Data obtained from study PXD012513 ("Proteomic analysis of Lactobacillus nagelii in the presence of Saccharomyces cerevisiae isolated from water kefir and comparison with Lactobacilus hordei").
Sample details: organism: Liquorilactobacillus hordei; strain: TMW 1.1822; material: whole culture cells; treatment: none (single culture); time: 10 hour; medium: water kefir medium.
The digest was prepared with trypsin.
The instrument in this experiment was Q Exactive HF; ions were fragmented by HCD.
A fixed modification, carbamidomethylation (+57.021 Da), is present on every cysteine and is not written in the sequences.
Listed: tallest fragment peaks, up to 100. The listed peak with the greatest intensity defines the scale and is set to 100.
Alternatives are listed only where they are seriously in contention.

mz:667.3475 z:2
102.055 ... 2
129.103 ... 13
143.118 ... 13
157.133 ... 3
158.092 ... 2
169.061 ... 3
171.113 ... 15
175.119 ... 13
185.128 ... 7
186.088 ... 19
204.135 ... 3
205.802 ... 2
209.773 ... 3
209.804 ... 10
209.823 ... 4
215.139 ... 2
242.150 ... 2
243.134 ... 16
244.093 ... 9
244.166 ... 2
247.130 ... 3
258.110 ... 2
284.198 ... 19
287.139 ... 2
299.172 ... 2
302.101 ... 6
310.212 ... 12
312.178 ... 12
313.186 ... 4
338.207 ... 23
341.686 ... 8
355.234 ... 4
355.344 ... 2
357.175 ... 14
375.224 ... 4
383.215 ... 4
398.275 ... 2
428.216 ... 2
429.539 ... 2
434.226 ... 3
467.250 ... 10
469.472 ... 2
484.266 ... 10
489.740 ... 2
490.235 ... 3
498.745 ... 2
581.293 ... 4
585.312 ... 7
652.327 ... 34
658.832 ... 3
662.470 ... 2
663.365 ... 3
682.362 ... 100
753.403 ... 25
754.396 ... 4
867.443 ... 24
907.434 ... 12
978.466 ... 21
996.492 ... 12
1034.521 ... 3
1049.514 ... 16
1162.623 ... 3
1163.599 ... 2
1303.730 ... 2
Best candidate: (-17.03)-QLLENAPTTAHR, confident, 99%
Modified residues: cyclisation to pyroglutamate on the N-terminus | Molecular formula: C57H92N18O19 | Monoisotopic mass: 1332.6786 Da | Precursor error: +1.4 ppm | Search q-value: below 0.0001 | Protein: Cd(2+)-exporting ATPase (BSQ50_11965, A0A3Q8CE83) | Location: 107-118 | Neutral mass: 1332.680 Da | Order not shown by the fragments: Q1-L3
Peak identities: y1+ = 175.119, y2+ = 312.178, y3+ = 383.215, y4+ = 484.266, y5+ = 585.312, y6+ = 682.362, y6++ = 341.686, y7+ = 753.403, y8+ = 867.443, y8++ = 434.226, y9+ = 996.492, y9++ = 498.745, b3+ = 338.207, b4+ = 467.250, b5+ = 581.293, b6+ = 652.327, y1-NH3+ = 158.092, y9-H2O+ = 978.466, y9-H2O++ = 489.740, y9-NH3++ = 490.235, a3+ = 310.212, precursor-NH3++ = 658.832, int(NA) = 186.088, int(LE-CO) = 215.139, int(LE) = 243.134, int(EN) = 244.093, int(LEN) = 357.175, int(LENA) = 428.216, E immonium = 102.055